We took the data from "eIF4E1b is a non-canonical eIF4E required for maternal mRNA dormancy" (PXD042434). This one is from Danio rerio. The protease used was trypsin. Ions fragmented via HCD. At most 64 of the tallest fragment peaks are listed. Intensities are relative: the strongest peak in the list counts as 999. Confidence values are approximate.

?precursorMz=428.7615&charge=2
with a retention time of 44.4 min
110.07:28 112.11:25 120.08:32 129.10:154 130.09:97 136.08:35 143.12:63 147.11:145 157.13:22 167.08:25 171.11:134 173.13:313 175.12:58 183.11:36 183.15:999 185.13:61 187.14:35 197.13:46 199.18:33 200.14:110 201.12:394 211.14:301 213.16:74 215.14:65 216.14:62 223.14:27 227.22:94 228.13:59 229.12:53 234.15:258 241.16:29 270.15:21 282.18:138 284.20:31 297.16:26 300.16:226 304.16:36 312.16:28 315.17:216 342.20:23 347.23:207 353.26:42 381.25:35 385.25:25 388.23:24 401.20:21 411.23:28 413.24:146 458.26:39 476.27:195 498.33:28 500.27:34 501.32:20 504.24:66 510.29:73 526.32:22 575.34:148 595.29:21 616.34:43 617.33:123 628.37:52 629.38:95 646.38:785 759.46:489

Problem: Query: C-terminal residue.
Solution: K = lysine.

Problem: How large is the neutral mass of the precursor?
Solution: 855.508 Da, the result of (m/z minus 1.00728) times 2.

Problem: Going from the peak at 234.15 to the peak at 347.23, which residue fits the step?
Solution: Spacing 113.08 -> leucine or isoleucine (L/I), residue mass 113.08.

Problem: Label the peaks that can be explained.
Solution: 147.11 -> y1 +K, 234.15 -> y2 +S, 347.23 -> y3 +L, 476.27 -> y4 +E, 575.34 -> y5 +V, 646.38 -> y6 +A, 759.46 -> y7 +L, 211.14 -> b2 +PL, 282.18 -> b3 +A, 381.25 -> b4 +V, 510.29 -> b5 +E, 129.10 -> y1-H2O, 130.09 -> y1-NH3, 216.14 -> y2-H2O, 458.26 -> y4-H2O, 628.37 -> y6-H2O, 183.15 -> a2, 353.26 -> a4, 143.12 -> internal AV-CO, 157.13 -> internal LA-CO, 171.11 -> internal AV, 173.13 -> internal LS-CO, 183.11 -> internal LS-H2O, 185.13 -> internal LA, 201.12 -> internal LS, 229.12 -> internal VE, 284.20 -> internal LAV, 300.16 -> internal AVE, 342.20 -> internal VEL, 413.24 -> internal LAVE

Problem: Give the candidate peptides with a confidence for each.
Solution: PLAVELSK, 99%